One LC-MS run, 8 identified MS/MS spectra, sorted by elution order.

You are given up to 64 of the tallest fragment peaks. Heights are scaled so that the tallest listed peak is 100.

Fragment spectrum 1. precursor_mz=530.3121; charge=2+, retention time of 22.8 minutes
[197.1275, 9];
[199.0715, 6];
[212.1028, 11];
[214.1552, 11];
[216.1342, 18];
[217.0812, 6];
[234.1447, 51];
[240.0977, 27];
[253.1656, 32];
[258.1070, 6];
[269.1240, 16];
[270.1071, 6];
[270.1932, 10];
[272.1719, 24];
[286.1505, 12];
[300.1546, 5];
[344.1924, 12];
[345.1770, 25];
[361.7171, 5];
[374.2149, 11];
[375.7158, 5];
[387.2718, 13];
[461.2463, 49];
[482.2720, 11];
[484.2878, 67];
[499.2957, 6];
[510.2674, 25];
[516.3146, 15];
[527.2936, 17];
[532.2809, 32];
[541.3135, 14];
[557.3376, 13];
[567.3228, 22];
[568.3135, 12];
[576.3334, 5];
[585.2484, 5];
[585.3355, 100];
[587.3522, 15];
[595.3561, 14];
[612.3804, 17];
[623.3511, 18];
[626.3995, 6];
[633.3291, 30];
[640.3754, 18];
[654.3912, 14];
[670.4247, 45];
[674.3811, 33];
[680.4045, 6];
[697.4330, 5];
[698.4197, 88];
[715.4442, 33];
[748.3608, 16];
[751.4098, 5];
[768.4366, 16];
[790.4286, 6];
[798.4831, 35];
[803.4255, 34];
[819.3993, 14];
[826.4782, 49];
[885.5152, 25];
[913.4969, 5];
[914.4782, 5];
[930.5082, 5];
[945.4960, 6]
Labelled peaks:
- 216.1342: y2-H2O
- 234.1447: y2
- 253.1656: b2-NH3
- 270.1932: b2
- 344.1924: y3-H2O
- 345.1770: y3-NH3
- 484.2878: b4
- 557.3376: a5
- 567.3228: b5-H2O
- 568.3135: b5-NH3
- 576.3334: y5
- 585.3355: b5
- 670.4247: a6
- 680.4045: b6-H2O
- 698.4197: b6
- 790.4286: y7
- 798.4831: a7
- 826.4782: b7
Putative IDs:
1. IRVDTLQSK: very high
Residues the ladder does not order: I1-R2, V3-D4, S8-K9

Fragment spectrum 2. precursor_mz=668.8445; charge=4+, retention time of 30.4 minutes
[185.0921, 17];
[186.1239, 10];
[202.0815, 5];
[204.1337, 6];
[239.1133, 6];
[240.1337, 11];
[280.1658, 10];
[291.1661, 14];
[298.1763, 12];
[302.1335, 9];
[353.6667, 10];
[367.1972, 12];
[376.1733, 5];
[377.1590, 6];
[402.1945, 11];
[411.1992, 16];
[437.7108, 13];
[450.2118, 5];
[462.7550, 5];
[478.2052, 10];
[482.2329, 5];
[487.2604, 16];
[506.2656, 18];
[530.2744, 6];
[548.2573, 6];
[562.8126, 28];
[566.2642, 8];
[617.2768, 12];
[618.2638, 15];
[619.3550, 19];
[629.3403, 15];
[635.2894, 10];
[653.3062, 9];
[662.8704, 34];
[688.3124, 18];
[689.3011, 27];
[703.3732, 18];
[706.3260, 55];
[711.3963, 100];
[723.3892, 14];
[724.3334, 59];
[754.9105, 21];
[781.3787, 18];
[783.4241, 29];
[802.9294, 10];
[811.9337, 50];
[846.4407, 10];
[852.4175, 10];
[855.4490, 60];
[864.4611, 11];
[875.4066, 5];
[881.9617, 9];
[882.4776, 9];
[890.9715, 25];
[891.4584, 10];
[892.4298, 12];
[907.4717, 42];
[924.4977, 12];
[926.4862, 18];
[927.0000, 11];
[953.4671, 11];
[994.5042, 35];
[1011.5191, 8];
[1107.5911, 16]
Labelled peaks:
- 185.0921: int. SP
- 202.0815: int. SGG
- 239.1133: b2-H2O
- 240.1337: int. APA
- 280.1658: int. PSL-H2O
- 298.1763: int. PSL
- 353.6667: b7-H2O 2+
- 376.1733: b3-H2O
- 377.1590: b3-NH3
- 402.1945: b8-H2O 2+
- 411.1992: b8 2+
- 437.7108: b9-H2O 2+
- 462.7550: y8 2+
- 478.2052: b4-NH3
- 482.2329: b10 2+
- 487.2604: y4
- 506.2656: y9 2+
- 548.2573: b5-H2O
- 562.8126: y10 2+
- 566.2642: b5
- 617.2768: b14-H2O 2+
- 619.3550: y11 2+
- 635.2894: b6-H2O
- 653.3062: b6
- 662.8704: y12 2+
- 706.3260: b7-H2O
- 711.3963: y13 2+
- 723.3892: y6-NH3
- 724.3334: b7
- 754.9105: y14 2+
- 783.4241: y15 2+
- 802.9294: y16-H2O 2+
- 811.9337: y16 2+
- 846.4407: y17-H2O 2+
- 855.4490: y17 2+
- 875.4066: b9-NH3
- 881.9617: y18-H2O 2+
- 890.9715: y18 2+
- 891.4584: precursor 3+
- 892.4298: b9
- 907.4717: y8-NH3
- 924.4977: y8
- 926.4862: y19 2+
- 994.5042: y9-NH3
- 1011.5191: y9
- 1107.5911: y10-NH3
Putative IDs:
1. QQHTASAPAASGGSPSLLSPSPRPNTR: very high
Residues the ladder does not order: Q1-A5, P20-R23, P24-R27

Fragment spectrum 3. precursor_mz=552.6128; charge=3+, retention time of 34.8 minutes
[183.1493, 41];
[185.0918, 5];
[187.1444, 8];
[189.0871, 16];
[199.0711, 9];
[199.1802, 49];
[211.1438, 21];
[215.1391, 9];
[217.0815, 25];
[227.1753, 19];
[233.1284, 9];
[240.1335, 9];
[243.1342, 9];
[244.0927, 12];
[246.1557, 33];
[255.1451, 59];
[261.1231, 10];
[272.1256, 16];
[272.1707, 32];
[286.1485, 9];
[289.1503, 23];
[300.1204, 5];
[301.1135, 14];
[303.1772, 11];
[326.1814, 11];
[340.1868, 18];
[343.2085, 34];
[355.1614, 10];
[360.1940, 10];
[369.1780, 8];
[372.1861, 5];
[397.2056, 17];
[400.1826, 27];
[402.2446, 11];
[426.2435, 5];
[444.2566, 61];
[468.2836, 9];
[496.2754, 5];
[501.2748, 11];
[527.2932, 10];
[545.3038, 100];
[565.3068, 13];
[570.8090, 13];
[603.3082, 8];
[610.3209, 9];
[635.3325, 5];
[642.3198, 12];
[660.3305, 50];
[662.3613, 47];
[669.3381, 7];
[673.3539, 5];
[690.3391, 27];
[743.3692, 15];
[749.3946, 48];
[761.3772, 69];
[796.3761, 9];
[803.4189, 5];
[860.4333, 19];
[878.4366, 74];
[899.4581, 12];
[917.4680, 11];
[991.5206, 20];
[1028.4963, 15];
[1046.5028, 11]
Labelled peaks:
- 183.1493: int. PI-CO
- 189.0871: int. TD-CO
- 199.0711: int. TD-H2O
- 211.1438: int. PI
- 215.1391: int. IE-CO
- 217.0815: int. TD
- 243.1342: int. IE
- 244.0927: int. DQ
- 255.1451: y2-NH3
- 272.1256: b3
- 272.1707: y2
- 301.1135: int. GDQ
- 326.1814: y3-NH3
- 340.1868: int. PIE
- 343.2085: y3
- 372.1861: y7-H2O 2+
- 397.2056: int. PIEG
- 400.1826: b4
- 426.2435: y4-H2O
- 444.2566: y4
- 496.2754: int. PIEGV
- 527.2932: y5-H2O
- 545.3038: y5
- 610.3209: b6
- 642.3198: y6-H2O
- 660.3305: y6
- 743.3692: y7-H2O
- 761.3772: y7
- 796.3761: b8
- 899.4581: y9-H2O
- 917.4680: y9
- 1028.4963: y10-H2O
- 1046.5028: y10
Putative IDs:
1. VGDQPIEGVTDTTAPR: very high
Residues the ladder does not order: V1-D3, P5-I6, P15-R16

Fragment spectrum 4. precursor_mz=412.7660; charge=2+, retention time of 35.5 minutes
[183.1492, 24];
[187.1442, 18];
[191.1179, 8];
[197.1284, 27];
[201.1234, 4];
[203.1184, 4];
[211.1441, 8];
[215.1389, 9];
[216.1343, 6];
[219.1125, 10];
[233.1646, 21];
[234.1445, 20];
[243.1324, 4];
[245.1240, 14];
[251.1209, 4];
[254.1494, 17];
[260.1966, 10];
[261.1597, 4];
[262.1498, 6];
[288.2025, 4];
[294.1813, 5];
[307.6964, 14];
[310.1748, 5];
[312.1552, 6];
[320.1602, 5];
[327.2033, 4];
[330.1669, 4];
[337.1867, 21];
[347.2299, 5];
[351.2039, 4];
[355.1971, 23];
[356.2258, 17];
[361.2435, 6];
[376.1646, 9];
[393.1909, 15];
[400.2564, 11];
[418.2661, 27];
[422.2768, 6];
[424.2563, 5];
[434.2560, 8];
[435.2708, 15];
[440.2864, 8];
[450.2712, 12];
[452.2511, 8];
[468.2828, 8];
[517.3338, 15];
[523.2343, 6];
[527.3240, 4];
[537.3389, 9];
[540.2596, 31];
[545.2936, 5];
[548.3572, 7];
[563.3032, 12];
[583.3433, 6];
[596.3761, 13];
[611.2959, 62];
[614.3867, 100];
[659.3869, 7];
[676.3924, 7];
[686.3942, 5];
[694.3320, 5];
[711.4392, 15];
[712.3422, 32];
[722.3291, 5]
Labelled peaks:
- 183.1492: a2
- 201.1234: y4-NH3 2+
- 211.1441: b2
- 254.1494: int. PVG
- 260.1966: y2
- 294.1813: int. PPV
- 307.6964: y6 2+
- 351.2039: int. PPVG
- 355.1971: int. PVGT
- 356.2258: y7 2+
- 361.2435: y3
- 400.2564: y4-H2O
- 418.2661: y4
- 452.2511: int. PPVGT
- 468.2828: int. PVGTL
- 517.3338: y5
- 596.3761: y6-H2O
- 614.3867: y6
- 711.4392: y7
Putative IDs:
1. LPPVGTLK: very high
Residues the ladder does not order: L7-K8
Apparently also in the isolation window: LTAFMSR (2+, m/z 413.22): b2 215.1389, y2 262.1498, y3 393.1909, y4 540.2596, y5 611.2959, y6 712.3422

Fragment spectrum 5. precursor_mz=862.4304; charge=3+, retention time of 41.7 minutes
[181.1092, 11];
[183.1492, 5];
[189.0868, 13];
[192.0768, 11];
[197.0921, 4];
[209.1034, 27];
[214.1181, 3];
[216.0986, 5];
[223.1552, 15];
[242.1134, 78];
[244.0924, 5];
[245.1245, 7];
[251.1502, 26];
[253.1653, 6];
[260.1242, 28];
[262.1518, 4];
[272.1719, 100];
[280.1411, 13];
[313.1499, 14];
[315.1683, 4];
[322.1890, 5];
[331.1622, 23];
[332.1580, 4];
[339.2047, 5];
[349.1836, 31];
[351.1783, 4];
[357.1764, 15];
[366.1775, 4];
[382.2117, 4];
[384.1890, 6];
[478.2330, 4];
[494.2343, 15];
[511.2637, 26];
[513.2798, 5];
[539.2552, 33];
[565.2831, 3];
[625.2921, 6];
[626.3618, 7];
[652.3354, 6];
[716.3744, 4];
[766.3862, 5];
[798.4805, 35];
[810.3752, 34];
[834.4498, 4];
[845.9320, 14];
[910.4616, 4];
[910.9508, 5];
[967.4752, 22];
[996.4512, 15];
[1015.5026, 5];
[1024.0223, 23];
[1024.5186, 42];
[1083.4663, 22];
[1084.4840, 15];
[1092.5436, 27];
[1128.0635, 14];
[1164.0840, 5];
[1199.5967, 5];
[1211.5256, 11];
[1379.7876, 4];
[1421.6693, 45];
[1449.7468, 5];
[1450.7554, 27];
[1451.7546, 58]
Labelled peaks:
- 181.1092: int. AH-CO
- 189.0868: b2
- 209.1034: int. AH
- 214.1181: int. AAA
- 216.0986: int. QS
- 223.1552: int. HL-CO
- 242.1134: b3-H2O
- 244.0924: int. NE
- 245.1245: y2-NH3
- 251.1502: int. HL
- 260.1242: b3
- 262.1518: y2
- 280.1411: int. AAH
- 313.1499: y5 2+
- 315.1683: int. TAAA
- 322.1890: int. AHL
- 331.1622: b4
- 332.1580: y3-NH3
- 339.2047: int. PLQ
- 349.1836: y3
- 351.1783: int. AAAH
- 357.1764: int. LNE
- 384.1890: b5-H2O
- 478.2330: y4
- 494.2343: int. HLNE
- 511.2637: a6
- 513.2798: int. NELR
- 539.2552: b6
- 625.2921: y5
- 652.3354: b7
- 766.3862: b8
- 810.3752: y8
- 845.9320: y16 2+
- 910.4616: y17 2+
- 967.4752: y18 2+
- 996.4512: y10
- 1015.5026: y19-NH3 2+
- 1024.0223: y19 2+
- 1024.5186: y19 2+ 13C
- 1083.4663: y11
- 1092.5436: y20 2+
- 1128.0635: y21 2+
- 1211.5256: y12
- 1421.6693: y14
Putative IDs:
1. STAAAHLNELRPLQSGEGGAFESSR: very high
Residues the ladder does not order: S1-T2, L10-R11, P12-L13, G16-E17, G18-A20, S24-R25

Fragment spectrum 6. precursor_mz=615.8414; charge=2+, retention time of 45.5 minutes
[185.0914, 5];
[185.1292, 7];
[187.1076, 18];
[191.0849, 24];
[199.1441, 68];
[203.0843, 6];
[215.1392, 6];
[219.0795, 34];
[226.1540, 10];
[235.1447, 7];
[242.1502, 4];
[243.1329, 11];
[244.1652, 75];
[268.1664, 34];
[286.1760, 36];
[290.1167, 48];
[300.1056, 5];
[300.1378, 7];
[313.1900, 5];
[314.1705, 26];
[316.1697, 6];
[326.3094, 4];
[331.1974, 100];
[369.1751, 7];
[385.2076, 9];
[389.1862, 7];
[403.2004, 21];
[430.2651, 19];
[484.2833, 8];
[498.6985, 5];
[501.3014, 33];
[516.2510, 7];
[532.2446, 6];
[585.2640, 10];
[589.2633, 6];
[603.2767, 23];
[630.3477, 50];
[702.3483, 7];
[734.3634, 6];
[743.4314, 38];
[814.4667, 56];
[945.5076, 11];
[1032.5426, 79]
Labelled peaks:
- 185.0914: int. SP
- 185.1292: int. AI
- 187.1076: int. VS
- 191.0849: int. SM-CO
- 199.1441: b2
- 203.0843: int. MA
- 215.1392: int. IE-CO
- 219.0795: int. SM
- 226.1540: y2-H2O
- 243.1329: int. IE
- 244.1652: y2
- 268.1664: b3-H2O
- 286.1760: b3
- 290.1167: int. SMA
- 313.1900: y3-H2O
- 314.1705: y3-NH3
- 316.1697: int. MAI
- 331.1974: y3
- 385.2076: int. AIEA
- 389.1862: int. VSMA
- 403.2004: int. SMAI
- 430.2651: y4
- 501.3014: y5
- 630.3477: y6
- 743.4314: y7
- 814.4667: y8
- 945.5076: y9
- 1032.5426: y10
Putative IDs:
1. VVSMAIEAVSPK: very high
Residues the ladder does not order: P11-K12

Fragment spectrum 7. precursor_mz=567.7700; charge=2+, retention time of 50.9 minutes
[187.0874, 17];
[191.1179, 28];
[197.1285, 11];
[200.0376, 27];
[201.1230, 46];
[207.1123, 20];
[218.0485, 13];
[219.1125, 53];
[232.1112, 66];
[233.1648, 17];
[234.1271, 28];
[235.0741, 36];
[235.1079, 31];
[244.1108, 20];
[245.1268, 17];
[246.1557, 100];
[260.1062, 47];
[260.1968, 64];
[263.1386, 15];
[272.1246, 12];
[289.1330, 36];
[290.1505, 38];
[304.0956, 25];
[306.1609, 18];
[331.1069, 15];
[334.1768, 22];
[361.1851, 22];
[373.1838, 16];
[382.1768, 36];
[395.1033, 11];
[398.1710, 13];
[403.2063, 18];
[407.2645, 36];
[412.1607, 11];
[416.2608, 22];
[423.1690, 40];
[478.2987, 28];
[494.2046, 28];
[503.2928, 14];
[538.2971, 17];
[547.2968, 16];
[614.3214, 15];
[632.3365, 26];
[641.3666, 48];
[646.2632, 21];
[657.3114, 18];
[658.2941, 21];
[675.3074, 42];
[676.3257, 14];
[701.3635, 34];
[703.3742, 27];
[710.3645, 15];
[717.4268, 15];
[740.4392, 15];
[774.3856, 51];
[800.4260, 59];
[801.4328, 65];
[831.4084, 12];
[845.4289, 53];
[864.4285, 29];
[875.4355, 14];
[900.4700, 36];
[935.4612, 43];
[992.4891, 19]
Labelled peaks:
- 235.0741: b2
- 260.1968: y2
- 331.1069: b3-CH4SO
- 395.1033: b3
- 407.2645: y3
- 478.2987: y4
- 641.3666: y5
- 740.4392: y6
- 900.4700: y7
Putative IDs:
1. SM(+15.99)C(+57.02)VYAFLK: high
Residues the ladder does not order: S1-M2, L8-K9

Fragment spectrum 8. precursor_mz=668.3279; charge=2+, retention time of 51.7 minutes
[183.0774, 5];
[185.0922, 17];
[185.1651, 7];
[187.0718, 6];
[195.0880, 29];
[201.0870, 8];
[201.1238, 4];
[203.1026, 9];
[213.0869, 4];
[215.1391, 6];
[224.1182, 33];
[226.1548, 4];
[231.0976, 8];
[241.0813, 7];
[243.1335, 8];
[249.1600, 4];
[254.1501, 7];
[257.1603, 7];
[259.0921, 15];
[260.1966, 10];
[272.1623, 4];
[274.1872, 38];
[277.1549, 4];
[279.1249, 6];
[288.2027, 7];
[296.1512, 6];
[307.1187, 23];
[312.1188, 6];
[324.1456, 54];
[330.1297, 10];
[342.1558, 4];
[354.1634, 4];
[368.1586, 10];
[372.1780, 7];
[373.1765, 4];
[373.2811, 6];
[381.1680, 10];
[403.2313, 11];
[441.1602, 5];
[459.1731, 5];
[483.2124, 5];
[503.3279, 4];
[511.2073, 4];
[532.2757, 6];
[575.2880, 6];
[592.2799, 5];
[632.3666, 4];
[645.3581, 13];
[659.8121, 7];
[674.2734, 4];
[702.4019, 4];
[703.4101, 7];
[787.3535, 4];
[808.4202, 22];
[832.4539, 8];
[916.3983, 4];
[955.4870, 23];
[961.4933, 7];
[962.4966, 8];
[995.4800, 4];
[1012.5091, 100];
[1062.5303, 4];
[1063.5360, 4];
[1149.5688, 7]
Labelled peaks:
- 195.0880: int. HG
- 215.1391: int. LE-CO
- 231.0976: int. EE-CO
- 241.0813: int. EE-H2O
- 243.1335: int. LE
- 249.1600: int. YL-CO
- 257.1603: y2-NH3
- 259.0921: int. EE
- 274.1872: y2
- 277.1549: int. YL
- 296.1512: a2
- 324.1456: b2
- 342.1558: int. HGF
- 354.1634: int. LEE-H2O
- 368.1586: int. GFY
- 372.1780: int. LEE
- 381.1680: b3
- 403.2313: y3
- 532.2757: y4
- 575.2880: y9 2+
- 645.3581: y5
- 659.8121: precursor-NH3 2+
- 808.4202: y6
- 955.4870: y7
- 995.4800: y8-NH3
- 1012.5091: y8
- 1149.5688: y9
Putative IDs:
1. WHGFYLEEVR: very high
Residues the ladder does not order: V9-R10

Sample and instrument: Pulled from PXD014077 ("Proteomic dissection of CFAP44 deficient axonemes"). This sample is of Leishmania mexicana MHOM/GT/2001/U1103 origin. Conditions of this sample: strain: MHOM/GT/2001/U1103 Cas9 T7; material: flagellar skeletons (axonemes) of promastigotes; genotype: parental (Cas9 T7); extract: detergent- and salt-insoluble flagellar skeleton fraction. Digestion protease: trypsin. The instrument was Q Exactive, and the fragmentation method was HCD.